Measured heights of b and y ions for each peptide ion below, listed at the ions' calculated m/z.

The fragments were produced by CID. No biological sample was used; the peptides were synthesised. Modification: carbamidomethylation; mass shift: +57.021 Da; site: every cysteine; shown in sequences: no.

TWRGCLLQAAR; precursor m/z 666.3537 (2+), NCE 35
246.156,4% "y(2)+"
288.134,19% "b(2)+"
317.193,6% "y(3)+"
331.147,2% "b(5)++"
387.689,4% "b(6)++"
416.229,4% "y(7)++"
444.235,22% "b(3)+"
445.252,13% "y(4)+"
501.257,6% "b(4)+"
508.261,4% "b(8)++"
522.790,20% "y(9)++"
543.779,9% "b(9)++"
558.336,19% "y(5)+"
579.298,6% "b(10)++"
615.830,13% "y(10)++"
661.287,2% "b(5)+"
671.420,11% "y(6)+"
774.372,13% "b(6)+"
831.451,13% "y(7)+"
887.456,26% "b(7)+"
888.472,100% "y(8)+"
1015.514,20% "b(8)+"
1044.573,4% "y(9)+"
1086.551,15% "b(9)+"
1157.588,41% "b(10)+"

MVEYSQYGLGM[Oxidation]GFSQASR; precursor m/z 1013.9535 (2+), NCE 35
333.188,5% "y(3)+"
360.159,4% "b(3)+"
461.247,6% "y(4)+"
523.222,5% "b(4)+"
548.279,28% "y(5)+"
610.254,4% "b(5)+"
645.301,2% "y(12)++"
695.347,8% "y(6)+"
709.330,2% "y(13)++"
738.313,9% "b(6)+"
752.369,42% "y(7)+"
752.846,9% "y(14)++"
834.378,22% "y(15)++"
898.899,12% "y(16)++"
899.404,23% "y(8)+"
901.376,30% "b(7)+"
956.425,100% "y(9)+"
958.398,11% "b(8)+"
1069.510,19% "y(10)+"
1071.482,31% "b(9)+"
1126.531,99% "y(11)+"
1128.503,10% "b(10)+"
1275.538,17% "b(11)+"
1289.594,51% "y(12)+"
1332.560,3% "b(12)+"
1417.653,16% "y(13)+"
1479.628,19% "b(13)+"
1504.685,25% "y(14)+"
1566.660,5% "b(14)+"
1667.748,5% "y(15)+"
1694.719,8% "b(15)+"
1765.756,8% "b(16)+"
1796.791,2% "y(16)+"
1852.788,6% "b(17)+"

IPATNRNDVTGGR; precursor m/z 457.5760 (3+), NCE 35
211.144,10% "b(2)+"
390.210,20% "y(4)+"
441.725,15% "b(8)++"
489.278,10% "y(5)+"
491.259,10% "b(9)++"
494.750,10% "y(9)++"
545.273,25% "y(10)++"
580.792,90% "y(11)++"
629.318,100% "y(12)++"

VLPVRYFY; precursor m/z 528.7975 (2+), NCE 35
182.081,7% "y(1)+"
213.160,8% "b(2)+"
310.213,2% "b(3)+"
329.150,9% "y(2)+"
364.726,9% "b(6)++"
422.721,100% "y(6)++"
438.261,19% "b(7)++"
479.263,1% "y(7)++"
728.445,9% "b(6)+"
747.382,4% "y(5)+"
844.435,32% "y(6)+"
875.514,10% "b(7)+"

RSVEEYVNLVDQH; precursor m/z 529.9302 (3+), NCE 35
156.077,1% "y(1)+"
200.085,4% "y(3)++"
244.140,3% "b(2)+"
249.619,2% "y(4)++"
284.135,6% "y(2)+"
301.151,2% "b(5)++"
306.161,6% "y(5)++"
343.209,3% "b(3)+"
363.182,27% "y(6)++"
382.682,19% "b(6)++"
399.162,70% "y(3)+"
412.717,12% "y(7)++"
432.217,72% "b(7)++"
472.251,18% "b(4)+"
489.238,38% "b(8)++"
494.248,18% "y(8)++"
498.231,100% "y(4)+"
545.780,94% "b(9)++"
558.770,2% "y(9)++"
595.314,100% "b(10)++"
601.294,16% "b(5)+"
611.315,26% "y(5)+"
623.291,6% "y(10)++"
652.828,11% "b(11)++"
672.825,8% "y(11)++"
716.857,6% "b(12)++"
725.358,58% "y(6)+"
764.357,46% "b(6)+"
824.426,5% "y(7)+"
863.426,21% "b(7)+"
977.469,16% "b(8)+"
1090.553,5% "b(9)+"

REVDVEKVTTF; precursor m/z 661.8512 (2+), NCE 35
267.134,18% "y(2)+"
286.151,5% "b(2)+"
368.182,12% "y(3)+"
385.219,12% "b(3)+"
412.232,8% "y(7)++"
428.730,7% "b(7)++"
467.250,3% "y(4)+"
469.745,70% "y(8)++"
478.264,63% "b(8)++"
500.246,91% "b(4)+"
528.788,56% "b(9)++"
579.312,54% "b(10)++"
595.345,16% "y(5)+"
599.315,48% "b(5)+"
724.388,5% "y(6)+"
728.357,100% "b(6)+"
823.456,32% "y(7)+"
856.452,76% "b(7)+"
938.483,20% "y(8)+"
955.521,53% "b(8)+"
1037.551,2% "y(9)+"
1056.568,11% "b(9)+"
1166.594,2% "y(10)+"

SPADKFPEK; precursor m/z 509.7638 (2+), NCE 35
147.113,4% "y(1)+"
185.092,15% "b(2)+"
256.129,12% "b(3)+"
276.155,4% "y(2)+"
324.689,2% "y(5)++"
371.156,40% "b(4)+"
372.190,7% "b(7)++"
373.208,43% "y(3)+"
382.203,2% "y(6)++"
417.721,57% "y(7)++"
436.711,4% "b(8)++"
466.248,100% "y(8)++"
499.251,25% "b(5)+"
520.277,32% "y(4)+"
646.320,41% "b(6)+"
648.372,44% "y(5)+"
743.372,5% "b(7)+"
763.398,53% "y(6)+"
834.436,54% "y(7)+"
872.415,46% "b(8)+"
931.488,2% "y(8)+"

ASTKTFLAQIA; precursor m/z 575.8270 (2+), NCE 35
203.139,6% "y(2)+"
331.198,7% "y(3)+"
388.219,5% "b(4)+"
402.235,8% "y(4)+"
410.732,2% "b(8)++"
474.761,33% "b(9)++"
489.267,4% "b(5)+"
496.792,15% "y(9)++"
515.319,4% "y(5)+"
531.303,100% "b(10)++"
540.308,5% "y(10)++"
636.335,4% "b(6)+"
662.387,2% "y(6)+"
749.419,18% "b(7)+"
763.435,4% "y(7)+"
820.456,18% "b(8)+"
891.530,1% "y(8)+"
948.515,53% "b(9)+"
992.578,1% "y(9)+"